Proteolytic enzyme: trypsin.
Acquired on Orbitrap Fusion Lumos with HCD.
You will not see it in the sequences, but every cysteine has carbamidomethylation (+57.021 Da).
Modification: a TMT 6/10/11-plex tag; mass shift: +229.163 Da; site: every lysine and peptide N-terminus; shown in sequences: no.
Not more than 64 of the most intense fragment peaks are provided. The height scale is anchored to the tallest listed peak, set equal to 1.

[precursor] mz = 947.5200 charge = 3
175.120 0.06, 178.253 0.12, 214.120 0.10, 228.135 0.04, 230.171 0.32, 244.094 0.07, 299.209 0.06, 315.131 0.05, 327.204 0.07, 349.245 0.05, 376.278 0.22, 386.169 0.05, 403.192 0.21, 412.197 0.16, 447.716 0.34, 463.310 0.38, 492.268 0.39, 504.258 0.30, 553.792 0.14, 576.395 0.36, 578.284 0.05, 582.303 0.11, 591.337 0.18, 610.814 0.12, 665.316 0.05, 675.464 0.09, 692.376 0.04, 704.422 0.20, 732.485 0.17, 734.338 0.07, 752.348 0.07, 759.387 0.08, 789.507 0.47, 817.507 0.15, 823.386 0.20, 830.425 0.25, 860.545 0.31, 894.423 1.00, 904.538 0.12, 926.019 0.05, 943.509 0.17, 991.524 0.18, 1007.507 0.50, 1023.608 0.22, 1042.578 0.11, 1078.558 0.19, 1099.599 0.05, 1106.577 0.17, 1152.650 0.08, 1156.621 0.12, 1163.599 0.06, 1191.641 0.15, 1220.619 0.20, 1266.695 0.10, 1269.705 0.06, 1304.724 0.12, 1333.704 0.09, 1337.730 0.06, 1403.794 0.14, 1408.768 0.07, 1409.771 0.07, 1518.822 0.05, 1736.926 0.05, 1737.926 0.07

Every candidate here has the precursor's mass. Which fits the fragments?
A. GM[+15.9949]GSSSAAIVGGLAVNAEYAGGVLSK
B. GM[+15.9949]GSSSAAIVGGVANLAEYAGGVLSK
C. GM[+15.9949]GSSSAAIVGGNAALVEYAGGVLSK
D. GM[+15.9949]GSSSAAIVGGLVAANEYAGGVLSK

Answer: D (GM[+15.9949]GSSSAAIVGGLVAANEYAGGVLSK).

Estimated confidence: very strong
Fragment matches: {"y_1+": 376.278, "y_2+": 463.310, "y_3+": 576.395, "y_4+": 675.464, "y_5+": 732.485, "y_6+": 789.507, "y_7+": 860.545, "y_8+": 1023.608, "y_9+": 1152.650, "y_10+": 1266.695, "y_11+": 1337.730, "y_12+": 1408.768, "b_4+": 578.284, "b_5+": 665.316, "b_6+": 752.348, "b_7+": 823.386, "b_8+": 894.423, "b_9+": 1007.507, "b_10+": 1106.577, "b_11+": 1163.599, "b_12+": 1220.619, "b_13+": 1333.704, "b_6-H2O+": 734.338, "b_7-CH4SO+": 759.387, "b_8-CH4SO+": 830.425, "b_9-CH4SO+": 943.509, "b_10-CH4SO+": 1042.578, "b_11-CH4SO+": 1099.599, "b_12-CH4SO+": 1156.621, "b_13-CH4SO+": 1269.705, "int. VGG": 214.120, "int. GGL": 228.135, "int. NE": 244.094, "int. ANE": 315.131, "int. IVGG": 327.204, "int. AANE": 386.169, "cleaved tag": 230.171, "y_12+ 13C": 1409.771}
Another precursor seems to contribute: FDVLLSPTTPTTAFR, 2+, precursor 948.03. Ions: y_1+ 175.120, b_2+ 492.268, b_3+ 591.337, y_6+ 692.376, b_4+ 704.422, b_5+ 817.507, b_6+ 904.538, y_9+ 991.524, y_10+ 1078.558, y_11+ 1191.641, y_12+ 1304.724, y_13+ 1403.794, y_14+ 1518.822